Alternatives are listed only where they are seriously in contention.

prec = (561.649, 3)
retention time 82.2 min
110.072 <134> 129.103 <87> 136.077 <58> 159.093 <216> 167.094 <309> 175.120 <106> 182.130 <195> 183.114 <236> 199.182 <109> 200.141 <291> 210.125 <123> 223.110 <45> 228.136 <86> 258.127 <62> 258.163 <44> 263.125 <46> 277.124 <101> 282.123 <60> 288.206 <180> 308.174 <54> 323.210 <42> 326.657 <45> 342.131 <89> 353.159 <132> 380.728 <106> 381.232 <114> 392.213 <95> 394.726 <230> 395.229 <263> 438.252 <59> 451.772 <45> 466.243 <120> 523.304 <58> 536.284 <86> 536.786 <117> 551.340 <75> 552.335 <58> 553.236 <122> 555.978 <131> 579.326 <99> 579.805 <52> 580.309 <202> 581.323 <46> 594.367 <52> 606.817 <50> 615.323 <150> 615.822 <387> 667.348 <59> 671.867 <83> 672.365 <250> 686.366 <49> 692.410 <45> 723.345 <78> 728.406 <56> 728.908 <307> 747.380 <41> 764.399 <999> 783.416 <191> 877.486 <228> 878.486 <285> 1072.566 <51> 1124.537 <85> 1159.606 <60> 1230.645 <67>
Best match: QVLIASH[+57.0215]LPSYELR
Conf.: very likely, 90%
Other candidates: none found
Mods: carbamidomethylation on H7
Elemental formula: C76H123N21O22
Theoretical neutral mass: 1681.9152 Da
Share of listed intensity explained: 43%
Residues whose order the peaks leave open: Q1-V2, Y11-E12
Fragment assignments: y6 764.399, a2 200.141, b7-H2O²⁺ 394.726, y7 877.486, y4 580.309, y2 288.206, y10²⁺ 615.323, imm(H) 110.072, internal-ASH[+57.0215] 353.159, parent-NH3³⁺ 555.978, b2-H2O 210.125, internal-IASH[+57.0215] 466.243, y1 175.120, b2 228.136, y8²⁺ 536.284, y11²⁺ 671.867, y5 667.348, imm(Y) 136.077, y12²⁺ 728.406, b6-H2O 594.367, y9²⁺ 579.805, y10-NH3²⁺ 606.817, b3-H2O 323.210, y6-NH3 747.380

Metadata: Taxon: Homo sapiens. The sample: material: RNA pull-down eluate; treatment: bait: biotinylated antisense HILPS RNA (control). Proteins were proteolysed with trypsin. Fragment spectra were generated by HCD and measured on Q Exactive.